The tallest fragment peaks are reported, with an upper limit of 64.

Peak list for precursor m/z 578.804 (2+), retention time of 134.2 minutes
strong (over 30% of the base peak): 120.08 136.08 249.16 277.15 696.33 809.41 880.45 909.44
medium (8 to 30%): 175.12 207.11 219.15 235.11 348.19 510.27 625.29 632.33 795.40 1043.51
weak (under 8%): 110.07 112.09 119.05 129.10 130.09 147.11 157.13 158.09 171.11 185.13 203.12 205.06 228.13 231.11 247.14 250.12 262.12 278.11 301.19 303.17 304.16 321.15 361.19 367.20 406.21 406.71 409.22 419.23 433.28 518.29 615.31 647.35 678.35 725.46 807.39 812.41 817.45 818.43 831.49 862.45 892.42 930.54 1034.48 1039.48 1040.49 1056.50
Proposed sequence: IYAIADTAYR
Chance of being right: 99%
Could also be: nothing close
Modified residues: none
Elemental formula: C53H81N13O16
Monoisotopic mass: 1155.5924 Da
Explained intensity: 70%
Bonds covered: 8 of 9
Labelled peaks: 175.12 y1 | 409.22 y3 | 510.27 y4 | 625.29 y5 | 696.33 y6 | 809.41 y7 | 880.45 y8 | 1043.51 y9 | 277.15 b2 | 348.19 b3 | 158.09 y1-NH3 | 321.15 y2-NH3 | 249.16 a2 | 157.13 internal AI-CO | 185.13 internal AI | 207.11 internal YA-CO | 235.11 internal YA | 419.23 internal YAIA | 112.09 imm(R-NH3) | 136.08 imm(Y)

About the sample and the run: The material is from Homo sapiens. Fragmentation = HCD.